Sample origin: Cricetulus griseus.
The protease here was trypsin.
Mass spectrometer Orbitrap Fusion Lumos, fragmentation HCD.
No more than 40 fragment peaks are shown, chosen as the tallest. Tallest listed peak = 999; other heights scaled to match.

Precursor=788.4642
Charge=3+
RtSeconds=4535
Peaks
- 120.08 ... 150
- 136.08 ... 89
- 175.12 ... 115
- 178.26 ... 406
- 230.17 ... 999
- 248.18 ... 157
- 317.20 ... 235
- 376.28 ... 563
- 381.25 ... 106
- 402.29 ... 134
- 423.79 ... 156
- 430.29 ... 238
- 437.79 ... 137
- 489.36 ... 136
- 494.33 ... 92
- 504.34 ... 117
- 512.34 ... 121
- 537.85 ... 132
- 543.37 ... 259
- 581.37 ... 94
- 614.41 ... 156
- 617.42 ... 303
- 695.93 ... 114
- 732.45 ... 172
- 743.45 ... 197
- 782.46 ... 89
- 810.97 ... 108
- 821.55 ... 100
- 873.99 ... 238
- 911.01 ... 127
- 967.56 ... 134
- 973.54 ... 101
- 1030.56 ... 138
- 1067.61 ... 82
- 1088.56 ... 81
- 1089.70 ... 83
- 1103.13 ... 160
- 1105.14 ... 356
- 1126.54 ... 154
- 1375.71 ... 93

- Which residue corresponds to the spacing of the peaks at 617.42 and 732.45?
  The interval measures 115.03 and matches aspartate (D), residue mass 115.03.

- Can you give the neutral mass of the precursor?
  2362.371 Da; that is (m/z − 1.00728) times 3.

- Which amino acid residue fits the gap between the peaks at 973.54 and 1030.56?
  The step is 57.02; glycine (G) has residue mass 57.02 and matches it.

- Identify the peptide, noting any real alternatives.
  [TMT6plex]-SILAETEGMLK[TMT6plex]DLQK[TMT6plex]
Estimated confidence: 0.99
Lower-ranked matches: nothing close

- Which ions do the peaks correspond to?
  - 230.17: tag ion
- 317.20: b1
- 376.28: y1
- 402.29: a2
- 430.29: b2
- 504.34: y2
- 543.37: b3
- 614.41: b4
- 617.42: y3
- 695.93: y8 2+
- 732.45: y4
- 743.45: b5
- 782.46: prec-H2O 3+
- 810.97: y10 2+
- 873.99: b12 2+
- 911.01: y12 2+
- 967.56: y13 2+
- 973.54: b7
- 1030.56: b8
- 1089.70: y5

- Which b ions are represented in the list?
  b1, b2, b3, b4, b5, b7, b8 and b12.